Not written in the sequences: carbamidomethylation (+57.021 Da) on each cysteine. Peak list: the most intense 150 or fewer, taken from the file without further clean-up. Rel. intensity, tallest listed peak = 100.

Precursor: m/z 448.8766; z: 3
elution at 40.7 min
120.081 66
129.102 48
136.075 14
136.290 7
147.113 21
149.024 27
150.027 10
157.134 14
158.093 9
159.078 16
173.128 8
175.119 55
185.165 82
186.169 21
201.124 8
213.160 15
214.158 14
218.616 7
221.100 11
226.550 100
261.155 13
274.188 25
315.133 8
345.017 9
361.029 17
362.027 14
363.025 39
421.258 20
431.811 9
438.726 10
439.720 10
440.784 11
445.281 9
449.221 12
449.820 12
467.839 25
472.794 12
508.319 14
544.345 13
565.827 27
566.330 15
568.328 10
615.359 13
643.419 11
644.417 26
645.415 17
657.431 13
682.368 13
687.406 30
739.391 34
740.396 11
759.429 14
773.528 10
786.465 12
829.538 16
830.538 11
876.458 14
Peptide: M(ox)SSFHGNFFVR (0.99)
Modifications: oxidation on M1; Elemental formula: C61H85N17O16S; Matched intensity: 24%; Precursor neutral mass: 1343.608 Da; Order taken from the database: M1-F4
Assigned peaks: 120.081 Imm-F, 158.093 y1-NH3, 175.119 y1, 274.188 y2, 421.258 y3, 438.726 y7++, 568.328 y4, 682.368 y5, 739.391 y6, 740.396 y6 isotope, 876.458 y7

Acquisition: The sample was prepared from Fomitopsis pinicola. Protease: trypsin. What were the spectra measured on? Orbitrap Exploris 480.